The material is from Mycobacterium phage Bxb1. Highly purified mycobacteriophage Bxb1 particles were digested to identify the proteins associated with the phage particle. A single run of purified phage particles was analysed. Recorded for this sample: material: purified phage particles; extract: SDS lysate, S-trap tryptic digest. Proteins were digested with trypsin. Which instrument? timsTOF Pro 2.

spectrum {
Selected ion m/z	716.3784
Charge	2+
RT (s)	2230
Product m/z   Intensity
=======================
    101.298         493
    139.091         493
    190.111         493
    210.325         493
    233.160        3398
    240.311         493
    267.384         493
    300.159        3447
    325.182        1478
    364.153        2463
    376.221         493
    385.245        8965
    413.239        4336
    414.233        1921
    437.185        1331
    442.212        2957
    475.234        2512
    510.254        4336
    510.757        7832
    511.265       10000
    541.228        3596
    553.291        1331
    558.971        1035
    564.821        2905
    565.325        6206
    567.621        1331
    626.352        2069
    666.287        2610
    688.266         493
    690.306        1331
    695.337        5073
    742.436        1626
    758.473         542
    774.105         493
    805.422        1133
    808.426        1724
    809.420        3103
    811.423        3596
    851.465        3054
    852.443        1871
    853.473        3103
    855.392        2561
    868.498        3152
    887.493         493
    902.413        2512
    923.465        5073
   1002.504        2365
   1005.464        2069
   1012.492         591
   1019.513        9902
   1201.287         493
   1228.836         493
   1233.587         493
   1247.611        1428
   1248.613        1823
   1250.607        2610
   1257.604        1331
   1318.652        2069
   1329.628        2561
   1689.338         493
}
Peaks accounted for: [(695.337, "y6"), (808.426, "y7"), (1019.513, "y9"), (510.254, "y9++"), (1247.611, "y11"), (1318.652, "y12"), (300.159, "b3"), (413.239, "b4"), (852.443, "b8"), (1002.504, "y9-NH3"), (385.245, "a4"), (1248.613, "y11 iso1")]
Putative peptide: IADLPNIDGNYVK
Probability: 99%
Molecular formula: C64H102N16O21; Monoisotopic mass: 1430.7405 Da; Precursor mass error: +1.2 ppm; Share of listed intensity explained: 32%; Cleavages seen: 7 of 12; Taxon: Mycobacterium phage; Precursor neutral mass: 1430.742 Da; Order not fixed by the main ion series: P5-N6, G9-K13